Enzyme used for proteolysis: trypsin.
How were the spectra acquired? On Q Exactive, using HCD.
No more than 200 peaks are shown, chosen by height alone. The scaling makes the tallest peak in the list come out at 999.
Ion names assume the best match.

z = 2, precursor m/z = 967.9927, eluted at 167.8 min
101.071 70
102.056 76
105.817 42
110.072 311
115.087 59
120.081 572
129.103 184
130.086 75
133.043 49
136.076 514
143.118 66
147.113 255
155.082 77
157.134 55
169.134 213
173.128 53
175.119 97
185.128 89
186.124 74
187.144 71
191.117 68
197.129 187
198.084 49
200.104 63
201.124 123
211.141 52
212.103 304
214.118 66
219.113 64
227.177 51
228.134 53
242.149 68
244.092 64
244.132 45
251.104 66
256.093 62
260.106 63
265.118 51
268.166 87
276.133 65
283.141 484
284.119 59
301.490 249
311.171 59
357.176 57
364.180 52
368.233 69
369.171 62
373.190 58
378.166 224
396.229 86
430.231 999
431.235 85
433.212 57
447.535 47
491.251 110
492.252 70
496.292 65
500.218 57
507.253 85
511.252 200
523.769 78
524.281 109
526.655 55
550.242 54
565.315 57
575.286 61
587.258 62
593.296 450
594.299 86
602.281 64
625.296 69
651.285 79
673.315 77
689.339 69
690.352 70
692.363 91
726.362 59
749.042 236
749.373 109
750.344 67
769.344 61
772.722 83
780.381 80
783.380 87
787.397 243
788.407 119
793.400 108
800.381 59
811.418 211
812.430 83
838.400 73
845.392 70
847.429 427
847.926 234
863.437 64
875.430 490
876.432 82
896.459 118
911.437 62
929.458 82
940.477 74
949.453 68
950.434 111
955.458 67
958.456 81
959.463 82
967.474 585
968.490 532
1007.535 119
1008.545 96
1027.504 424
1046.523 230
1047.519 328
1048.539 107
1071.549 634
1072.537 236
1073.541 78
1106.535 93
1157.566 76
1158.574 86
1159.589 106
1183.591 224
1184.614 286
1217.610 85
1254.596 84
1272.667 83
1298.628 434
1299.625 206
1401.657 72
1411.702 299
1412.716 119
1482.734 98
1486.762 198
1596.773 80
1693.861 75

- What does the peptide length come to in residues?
  Peptide length = 19 residues.

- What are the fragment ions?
  147.113 y1, 430.231 y4, 593.296 y5, 692.363 y6, 793.400 y7, 940.477 y8, 1027.504 y9, 1183.591 y11, 1298.628 y12, 1411.702 y13, 1482.734 y14, 1596.773 y15, 1693.861 y16, 847.429 y16²⁺, 242.149 b3, 524.281 b6, 129.103 y1-H2O, 130.086 y1-NH3, 575.286 y5-H2O, 507.253 b6-NH3, 101.071 a2, 959.463 precursor-NH3²⁺, 268.166 GLP internal, 283.141 PNA internal, 357.176 ALDG internal, 511.252 FTVY internal, 102.056 imm E, 120.081 imm F, 136.076 imm Y, 431.235 y4 M+1, 594.299 y5 M+1, 847.926 y16²⁺ M+1, 1299.625 y12 M+1, 1412.716 y13 M+1

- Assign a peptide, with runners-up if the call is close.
  AGLPNALDGVSFTVYPGEK (almost certain, 99%)

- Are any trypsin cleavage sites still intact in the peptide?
  None were missed.